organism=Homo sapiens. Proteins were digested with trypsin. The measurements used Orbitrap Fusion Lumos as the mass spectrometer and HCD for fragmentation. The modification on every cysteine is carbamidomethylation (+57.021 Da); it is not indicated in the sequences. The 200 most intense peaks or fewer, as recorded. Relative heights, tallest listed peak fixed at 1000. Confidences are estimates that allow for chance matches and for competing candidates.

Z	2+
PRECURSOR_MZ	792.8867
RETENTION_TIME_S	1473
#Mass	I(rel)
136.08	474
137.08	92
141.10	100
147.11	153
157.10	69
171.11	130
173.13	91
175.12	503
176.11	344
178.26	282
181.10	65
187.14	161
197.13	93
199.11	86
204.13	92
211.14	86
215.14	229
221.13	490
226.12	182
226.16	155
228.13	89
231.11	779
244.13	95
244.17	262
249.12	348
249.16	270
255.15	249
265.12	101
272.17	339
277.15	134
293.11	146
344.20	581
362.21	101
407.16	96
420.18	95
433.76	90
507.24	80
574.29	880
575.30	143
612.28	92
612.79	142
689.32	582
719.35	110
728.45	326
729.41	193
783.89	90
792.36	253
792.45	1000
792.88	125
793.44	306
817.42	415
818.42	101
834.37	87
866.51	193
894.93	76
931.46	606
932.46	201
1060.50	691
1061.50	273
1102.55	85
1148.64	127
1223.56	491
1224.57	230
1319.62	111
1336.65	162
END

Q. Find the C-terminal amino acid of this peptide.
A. Residue: arginine (R).

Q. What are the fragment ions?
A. 175.12 [y1] | 272.17 [y2] | 574.29 [y5] | 689.32 [y6] | 817.42 [y7] | 931.46 [y8] | 1060.50 [y9] | 1223.56 [y10] | 612.28 [y10++] | 1336.65 [y11] | 719.35 [y12++] | 249.12 [b2] | 362.21 [b3] | 255.15 [y2-NH3] | 1319.62 [y11-NH3] | 231.11 [b2-H2O] | 344.20 [b3-H2O] | 221.13 [a2] | 783.89 [parent-H2O++] | 792.88 [parent++] | 187.14 [internal TL-CO] | 197.13 [internal TL-H2O] | 215.14 [internal TL] | 244.13 [internal KD] | 249.16 [internal LY-CO] | 265.12 [internal YE-CO] | 277.15 [internal LY] | 293.11 [internal YE] | 407.16 [internal YEN] | 507.24 [internal TLYE] | 136.08 [imm(Y)] | 137.08 [imm(Y) iso1] | 575.30 [y5 iso1] | 818.42 [y7 iso1] | 932.46 [y8 iso1] | 1061.50 [y9 iso1] | 1224.57 [y10 iso1]

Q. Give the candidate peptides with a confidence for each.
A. FTLYENKDSTNPR
Match confidence: confident, 99%

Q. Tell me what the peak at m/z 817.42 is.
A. The m/z 817.42 peak is y7, meaning the last 7 residues (KDSTNPR), charge 1+.

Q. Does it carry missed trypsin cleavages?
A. No cut occurred after K7, so the count is 1.

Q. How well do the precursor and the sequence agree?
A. Calculation gives m/z 792.8863, hence an error of +0.5 ppm.

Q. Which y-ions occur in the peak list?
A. y1, y2, y5, y6, y7, y8, y9, y10, y11 and y12.